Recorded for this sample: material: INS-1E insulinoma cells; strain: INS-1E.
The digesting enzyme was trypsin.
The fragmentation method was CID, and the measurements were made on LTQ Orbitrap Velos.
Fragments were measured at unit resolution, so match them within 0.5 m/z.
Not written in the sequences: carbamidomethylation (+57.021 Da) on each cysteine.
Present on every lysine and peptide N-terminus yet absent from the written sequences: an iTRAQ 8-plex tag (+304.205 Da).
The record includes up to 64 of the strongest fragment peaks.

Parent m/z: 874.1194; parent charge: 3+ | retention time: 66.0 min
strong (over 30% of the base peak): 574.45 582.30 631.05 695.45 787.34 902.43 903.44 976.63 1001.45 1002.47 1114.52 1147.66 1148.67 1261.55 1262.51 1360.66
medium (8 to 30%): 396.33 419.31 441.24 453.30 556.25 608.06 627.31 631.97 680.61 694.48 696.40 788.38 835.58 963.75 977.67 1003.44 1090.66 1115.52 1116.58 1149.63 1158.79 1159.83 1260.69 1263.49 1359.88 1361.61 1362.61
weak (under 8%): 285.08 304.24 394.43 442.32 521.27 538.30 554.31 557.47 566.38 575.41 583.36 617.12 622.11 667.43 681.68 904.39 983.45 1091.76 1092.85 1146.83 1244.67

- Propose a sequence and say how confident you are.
  NYLPAINGIVFLVDCADHER
Match confidence: near certain, 99%

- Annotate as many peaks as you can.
  y2 304.24, y6++ 394.43, b1 419.31, y3 441.24, y3 iso1 442.32, y4-H2O 538.30, a2 554.31, y4 556.25, b8++ 574.45, b2 582.30, b2 iso1 583.36, y5 627.31, b9++ or y10++ 631.05, a3 667.43, b10++ or y18+++ 680.61, b3 695.45, b3 iso1 696.40, y6 787.34, y6 iso1 788.38, a5 835.58, y7 902.43, y7 iso1 903.44, y17++ 963.75, b6 976.63, b6 iso1 977.67, y8-H2O 983.45, y8 1001.45, y8 iso1 1002.47, b7 1090.66, b7 iso1 1091.76, y9 1114.52, y9 iso1 1115.52, b8 1147.66, b8 iso1 1148.67, b9 1260.69, y10 1261.55, y10 iso1 1262.51, b10 1359.88, y11 1360.66, y11 iso1 1361.61